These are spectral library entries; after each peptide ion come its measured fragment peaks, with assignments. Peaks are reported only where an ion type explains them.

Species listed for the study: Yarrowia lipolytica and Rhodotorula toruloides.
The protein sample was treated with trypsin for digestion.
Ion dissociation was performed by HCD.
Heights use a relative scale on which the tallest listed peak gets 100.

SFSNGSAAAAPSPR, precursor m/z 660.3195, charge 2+
<peaks>
120.0800;8 "immonium F"
175.1174;56 "y1"
207.1110;78 "a2"
235.1059;34 "b2"
304.1257;6 "b3-H2O"
322.1389;11 "b3"
359.2011;7 "y3"
456.2542;100 "y4"
527.2913;69 "y5"
534.2653;12 "y12-H2O++"
598.3254;76 "y6"
651.8073;10 "prec-NH3++"
669.3660;88 "y7"
740.4019;78 "y8"
827.4343;47 "y9"
846.3688;7 "b10-H2O"
884.4545;63 "y10"
998.5017;42 "y11"
1067.5183;8 "y12-H2O"
1068.5026;22 "y12-NH3"
1085.5294;64 "y12"
</peaks>
Certainty: 99%

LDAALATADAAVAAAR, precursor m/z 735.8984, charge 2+
<peaks>
157.1328;3 "internal-AL-CO"
175.1183;4 "y1"
185.1277;3 "internal-AL"
187.0710;2 "internal-DA"
201.1225;2 "a2"
214.1179;2 "internal-AAA"
229.1177;11 "b2"
246.1551;3 "y2"
256.1650;6 "internal-AAL"
258.1078;13 "internal-DAA"
300.1547;26 "b3"
317.1919;5 "y3"
327.2020;4 "internal-AALA"
329.1446;3 "internal-ADAA"
343.1971;8 "a4"
353.1813;4 "b4-H2O"
371.1919;39 "b4"
388.2294;8 "y4"
456.2811;8 "a5"
466.2657;2 "b5-H2O"
484.2758;12 "b5"
485.2633;2 "y11-H2O++"
487.2975;6 "y5"
527.3177;2 "a6"
541.8022;3 "y12-H2O++"
555.3120;7 "b6"
558.3365;8 "y6"
577.3182;2 "y13-H2O++"
612.8395;2 "y14-H2O++"
629.3718;16 "y7"
638.3484;4 "b7-H2O"
656.3615;2 "b7"
709.3846;3 "b8-H2O"
726.8928;10 "prec-H2O++"
744.3985;32 "y8"
815.4358;38 "y9"
898.4747;2 "y10-H2O"
916.4820;82 "y10"
969.5087;11 "y11-H2O"
987.5192;100 "y11"
1082.5942;5 "y12-H2O"
1100.6021;39 "y12"
1171.6370;9 "y13"
1242.6790;4 "y14"
</peaks>
Certainty: 99%